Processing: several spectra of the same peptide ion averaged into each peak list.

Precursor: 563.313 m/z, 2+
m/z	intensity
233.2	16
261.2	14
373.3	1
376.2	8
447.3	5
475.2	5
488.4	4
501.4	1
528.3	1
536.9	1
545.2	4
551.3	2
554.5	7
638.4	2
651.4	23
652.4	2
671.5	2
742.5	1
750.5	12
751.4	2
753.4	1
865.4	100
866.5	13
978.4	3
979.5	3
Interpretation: FLDVYDIIK - 0.99
Formula: C55H84N10O15 | Calculated monoisotopic mass: 1124.6118 Da | Share of listed intensity explained: 93% | Taxon: Schizosaccharomyces pombe | Stretches of unproven order: F1-L2
Labelled peaks:
233.2  a2
261.2  b2
373.3  y3
376.2  b3
447.3  a4
475.2  b4
488.4  y4
554.5  p-H2O²⁺
638.4  b5
651.4  y5
652.4  y5 13C
750.5  y6
751.4  y6 13C
753.4  b6
865.4  y7
866.5  b7
979.5  b8

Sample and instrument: This one is from Schizosaccharomyces pombe. The technique used to fragment the peptides was CID. MS2 resolution: low (0.5 m/z tolerance).